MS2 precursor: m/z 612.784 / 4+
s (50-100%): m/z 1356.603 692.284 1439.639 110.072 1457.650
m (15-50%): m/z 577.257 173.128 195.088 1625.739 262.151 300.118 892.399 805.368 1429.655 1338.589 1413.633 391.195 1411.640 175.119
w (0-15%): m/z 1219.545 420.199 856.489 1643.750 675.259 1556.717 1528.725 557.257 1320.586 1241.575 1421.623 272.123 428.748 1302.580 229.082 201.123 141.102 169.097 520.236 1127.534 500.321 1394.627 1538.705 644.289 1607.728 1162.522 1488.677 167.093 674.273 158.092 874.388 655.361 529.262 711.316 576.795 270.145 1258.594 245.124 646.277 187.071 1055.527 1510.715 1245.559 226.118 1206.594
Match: HGPQHSTRPENDTVSLN[Deamidated]GEESR - 0.99
Mods: deamidation on N17
Monoisotopic mass: 2447.1062 Da
Cleavages seen: 16 of 21
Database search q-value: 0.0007
Species: Spodoptera frugiperda
Order taken from the database: H1-G2, P3-Q4, T7-E10
Marked peaks: b12 1356.603, y6 692.284, b13-H2O 1439.639, immonium H 110.072, b13 1457.650, y5 577.257, internal TV-CO 173.128, b2 195.088, b15-H2O 1625.739, y2 262.151, y8 892.399, y7 805.368, a13 1429.655, b12-H2O 1338.589, y3 391.195, y1 175.119, b4 420.199, b15 1643.750, y6-NH3 675.259, b14 1556.717, a14 1528.725, b5 557.257, b11 1241.575, internal TV 201.123, y4 520.236, b10 1127.534, b14-H2O 1538.705, b6 644.289, a2 167.093, y6-H2O 674.273, y1-NH3 158.092, y8-H2O 874.388, a5 529.262, y2-NH3 245.124, internal GE 187.071, internal PQ 226.118

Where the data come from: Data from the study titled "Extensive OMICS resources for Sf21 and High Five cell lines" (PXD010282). The study covers Spodoptera frugiperda and Trichoplusia ni. Conditions of this sample: strain: Sf21; material: cells; extract: tryptic peptides, high pH reversed-phase prefractionated; method: MaxQuant Andromeda peak list, HCD FTMS. Proteolysis was carried out with trypsin. Fragment peaks have been charge-reduced to 1+ wherever their charge could be determined.